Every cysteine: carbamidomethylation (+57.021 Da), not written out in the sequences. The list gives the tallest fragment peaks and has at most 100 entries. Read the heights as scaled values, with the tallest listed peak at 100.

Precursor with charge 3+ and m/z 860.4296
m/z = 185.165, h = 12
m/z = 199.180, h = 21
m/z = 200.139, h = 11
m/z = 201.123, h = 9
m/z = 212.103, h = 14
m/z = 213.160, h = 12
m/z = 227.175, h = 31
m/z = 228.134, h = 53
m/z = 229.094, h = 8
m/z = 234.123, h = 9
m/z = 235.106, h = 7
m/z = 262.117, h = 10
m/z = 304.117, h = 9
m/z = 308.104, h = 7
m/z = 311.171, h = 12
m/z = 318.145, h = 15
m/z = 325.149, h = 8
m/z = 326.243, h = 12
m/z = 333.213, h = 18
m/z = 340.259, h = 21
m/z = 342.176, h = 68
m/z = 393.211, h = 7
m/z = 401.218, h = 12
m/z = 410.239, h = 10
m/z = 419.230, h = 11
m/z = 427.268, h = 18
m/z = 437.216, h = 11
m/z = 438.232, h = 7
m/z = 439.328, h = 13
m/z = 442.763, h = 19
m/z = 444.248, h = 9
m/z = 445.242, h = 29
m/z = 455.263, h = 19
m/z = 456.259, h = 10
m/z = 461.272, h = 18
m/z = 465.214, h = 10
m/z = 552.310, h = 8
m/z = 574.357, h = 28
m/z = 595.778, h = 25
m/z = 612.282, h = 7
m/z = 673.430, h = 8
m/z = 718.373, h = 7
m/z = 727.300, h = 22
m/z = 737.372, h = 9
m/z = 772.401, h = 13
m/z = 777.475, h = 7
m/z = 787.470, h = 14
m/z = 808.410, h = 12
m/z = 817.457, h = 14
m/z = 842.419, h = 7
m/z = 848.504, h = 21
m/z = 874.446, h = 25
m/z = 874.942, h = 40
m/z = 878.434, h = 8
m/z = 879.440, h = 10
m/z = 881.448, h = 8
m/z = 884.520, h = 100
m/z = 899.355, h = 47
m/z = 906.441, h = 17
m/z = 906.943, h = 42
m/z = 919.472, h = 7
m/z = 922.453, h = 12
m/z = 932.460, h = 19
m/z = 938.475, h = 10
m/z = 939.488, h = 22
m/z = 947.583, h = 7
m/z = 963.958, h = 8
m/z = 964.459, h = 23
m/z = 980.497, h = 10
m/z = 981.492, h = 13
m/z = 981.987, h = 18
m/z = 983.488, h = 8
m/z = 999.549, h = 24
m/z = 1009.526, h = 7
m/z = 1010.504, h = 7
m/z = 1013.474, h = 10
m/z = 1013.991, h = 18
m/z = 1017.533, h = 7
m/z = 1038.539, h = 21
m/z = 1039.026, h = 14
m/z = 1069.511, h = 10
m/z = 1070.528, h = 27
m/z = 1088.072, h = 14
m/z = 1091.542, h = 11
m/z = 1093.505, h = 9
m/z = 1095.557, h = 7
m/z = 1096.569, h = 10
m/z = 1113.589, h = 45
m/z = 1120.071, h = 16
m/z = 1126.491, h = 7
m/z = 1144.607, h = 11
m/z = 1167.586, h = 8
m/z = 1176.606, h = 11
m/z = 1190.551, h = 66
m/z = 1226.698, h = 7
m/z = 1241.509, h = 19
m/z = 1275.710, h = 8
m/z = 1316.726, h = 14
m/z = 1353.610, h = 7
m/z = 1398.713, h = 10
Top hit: LNNLPGYFFDGDINDPNVLQSVK, 0.99
Mods: none
Monoisotopic mass: 2578.2704 Da
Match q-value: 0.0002
Peaks accounted for: 200.139 a_2, 228.134 b_2, 311.171 internal PNV, 318.145 internal PGY, 325.149 b_3-NH3, 333.213 y_3, 342.176 b_3, 427.268 a_4, 438.232 b_4-NH3, 442.763 y_8^2, 444.248 y_4-NH3, 455.263 b_4, 461.272 y_4, 465.214 internal PGYF, 552.310 b_5, 574.357 y_5, 612.282 internal PGYFF, 673.430 y_6, 772.401 b_7, 787.470 y_7, 884.520 y_8, 919.472 b_8, 999.549 y_9, 1096.569 y_10-NH3, 1113.589 y_10, 1167.586 y_21-H2O^2, 1353.610 b_12, 1398.713 y_13

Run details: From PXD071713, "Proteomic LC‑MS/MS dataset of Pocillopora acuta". The specimen is from Pocillopora acuta. Sample details: material: whole larvae (pool of 10); time: stage 4 settler. The peptides come from proteins digested with trypsin. These are HCD spectra acquired on Q Exactive HF.